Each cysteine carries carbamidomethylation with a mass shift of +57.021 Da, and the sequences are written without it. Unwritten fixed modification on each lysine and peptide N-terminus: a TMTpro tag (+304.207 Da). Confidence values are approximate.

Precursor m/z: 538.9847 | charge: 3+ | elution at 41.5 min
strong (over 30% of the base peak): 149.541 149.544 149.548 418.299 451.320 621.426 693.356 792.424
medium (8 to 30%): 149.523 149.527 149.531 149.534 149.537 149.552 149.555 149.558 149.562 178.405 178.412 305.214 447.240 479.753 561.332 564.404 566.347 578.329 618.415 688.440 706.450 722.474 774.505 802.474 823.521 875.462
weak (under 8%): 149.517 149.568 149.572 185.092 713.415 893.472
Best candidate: LCDVTTGLK (99%)
Modified residues: only the fixed ones | Chemical formula: C58[13C]14H125N13[15N]4O21S | Calculated mass: 1613.9308 Da | Mass error: +0.9 ppm | Species: Homo sapiens
Peak identities:
305.214: intact tag
418.299: b1+
451.320: y1+
564.404: y2+
578.329: b2+
621.426: y3+
693.356: b3+
722.474: y4+
792.424: b4+
823.521: y5+
875.462: b5-H2O+
893.472: b5+

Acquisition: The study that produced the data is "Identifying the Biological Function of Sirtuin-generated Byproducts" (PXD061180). Organism(s): Homo sapiens. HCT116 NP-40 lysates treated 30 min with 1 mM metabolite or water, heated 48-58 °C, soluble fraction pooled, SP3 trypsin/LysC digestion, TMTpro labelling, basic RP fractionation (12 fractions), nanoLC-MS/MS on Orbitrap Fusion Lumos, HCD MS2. The sample: strain: HCT116; material: cell lysate; extract: soluble fraction after 48-58 °C heat gradient; multiplexed treatments: water control, O-acetyl-ADP-ribose, ADP-ribose, nicotinamide, NAD, AMP (1 mM each). Digested with trypsin. Fragmentation was carried out by HCD, with Orbitrap Fusion Lumos as the instrument.